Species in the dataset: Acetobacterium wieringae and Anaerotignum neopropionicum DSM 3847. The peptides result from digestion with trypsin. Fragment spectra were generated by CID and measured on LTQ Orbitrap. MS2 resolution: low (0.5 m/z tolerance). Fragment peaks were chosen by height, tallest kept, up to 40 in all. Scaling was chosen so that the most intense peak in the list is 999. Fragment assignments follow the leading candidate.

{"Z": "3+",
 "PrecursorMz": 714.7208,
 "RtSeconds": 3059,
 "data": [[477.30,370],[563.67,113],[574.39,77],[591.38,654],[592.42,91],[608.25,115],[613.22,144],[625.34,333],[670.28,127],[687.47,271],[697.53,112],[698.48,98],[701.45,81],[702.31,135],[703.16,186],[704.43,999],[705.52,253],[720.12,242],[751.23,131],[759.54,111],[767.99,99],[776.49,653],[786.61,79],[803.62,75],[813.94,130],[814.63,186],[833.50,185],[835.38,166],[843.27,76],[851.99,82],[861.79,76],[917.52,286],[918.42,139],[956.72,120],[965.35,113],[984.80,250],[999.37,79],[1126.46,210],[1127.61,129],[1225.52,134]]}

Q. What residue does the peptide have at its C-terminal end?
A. R = arginine.

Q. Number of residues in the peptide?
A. Length: 21 residues.

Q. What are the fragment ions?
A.
| m/z | ion |
|---|---|
| 477.30 | y4 |
| 591.38 | y5 |
| 704.43 | y6 |
| 803.62 | y7 |
| 917.52 | y8 |
| 759.54 | y14^2 |
| 851.99 | y16^2 |
| 965.35 | y19^2 |
| 625.34 | b7 |
| 835.38 | b9 |
| 1126.46 | b12 |
| 1225.52 | b13 |
| 613.22 | b13^2 |
| 670.28 | b14^2 |
| 720.12 | b15^2 |
| 776.49 | b16^2 |
| 833.50 | b17^2 |
| 984.80 | b20^2 |
| 999.37 | y9-NH3 |
| 956.72 | y19-H2O^2 |
| 592.42 | y5+i |
| 705.52 | y6+i |
| 918.42 | y8+i |
| 1127.61 | b12+i |

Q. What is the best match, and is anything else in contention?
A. VLGGLNAPISGFVNVLNGNMR (0.99)

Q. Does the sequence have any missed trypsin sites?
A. There are none.

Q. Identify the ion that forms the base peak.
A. The m/z 704.43 peak is y6, meaning the last 6 residues (LNGNMR), charge 1+.

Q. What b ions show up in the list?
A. b7, b9, b12, b13, b14, b15, b16, b17 and b20.

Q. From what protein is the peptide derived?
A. Large ribosomal subunit protein uL10 (rplJ, A0A1F2PFA2, Acetobacterium wieringae), residues 138 to 158.